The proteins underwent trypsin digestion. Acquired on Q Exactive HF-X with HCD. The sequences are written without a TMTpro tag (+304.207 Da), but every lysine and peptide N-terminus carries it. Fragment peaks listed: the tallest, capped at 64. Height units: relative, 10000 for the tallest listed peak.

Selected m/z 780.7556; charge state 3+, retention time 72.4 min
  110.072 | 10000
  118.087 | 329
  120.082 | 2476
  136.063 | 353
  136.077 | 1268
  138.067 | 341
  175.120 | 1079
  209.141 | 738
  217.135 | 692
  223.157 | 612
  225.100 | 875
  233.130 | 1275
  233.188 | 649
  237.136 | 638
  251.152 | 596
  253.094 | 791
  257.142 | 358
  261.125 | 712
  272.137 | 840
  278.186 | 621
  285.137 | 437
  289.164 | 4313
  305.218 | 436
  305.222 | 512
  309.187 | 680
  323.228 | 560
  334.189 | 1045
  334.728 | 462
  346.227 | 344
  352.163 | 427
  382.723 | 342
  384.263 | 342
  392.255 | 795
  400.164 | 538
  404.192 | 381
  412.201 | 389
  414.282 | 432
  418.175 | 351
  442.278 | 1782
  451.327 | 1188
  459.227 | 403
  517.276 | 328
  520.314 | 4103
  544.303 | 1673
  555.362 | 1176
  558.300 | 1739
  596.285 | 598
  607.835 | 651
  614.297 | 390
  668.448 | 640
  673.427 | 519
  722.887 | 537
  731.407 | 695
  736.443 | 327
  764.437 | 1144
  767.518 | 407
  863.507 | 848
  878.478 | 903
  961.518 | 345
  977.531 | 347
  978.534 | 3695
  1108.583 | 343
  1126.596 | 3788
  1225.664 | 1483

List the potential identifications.
SQPFVDHVFTFTILDNR, probability 99%

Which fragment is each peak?
110.072 Imm-H
120.082 Imm-F
175.120 y1
209.141 internal-HV-CO
225.100 internal-DH-CO
237.136 internal-HV
253.094 internal-DH
272.137 y2-NH3
289.164 y2
305.218 tag ion
352.163 internal-VDH
392.255 b1
404.192 y3
459.227 internal-PFVD
517.276 y4
520.314 b2
558.300 b7++
596.285 internal-PFVDH
607.835 b8++
722.887 b10-H2O++
731.407 y6
764.437 b4
863.507 b5
878.478 y7
961.518 y8-H2O
978.534 b6
1108.583 y9-H2O
1126.596 y9
1225.664 y10

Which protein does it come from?
Ribosome biogenesis protein BRX1 homolog (Brix1, Q9DCA5), residues 198 to 214.

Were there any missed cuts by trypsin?
Missed sites: 0.

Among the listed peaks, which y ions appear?
y1, y2, y3, y4, y6, y7, y9 and y10.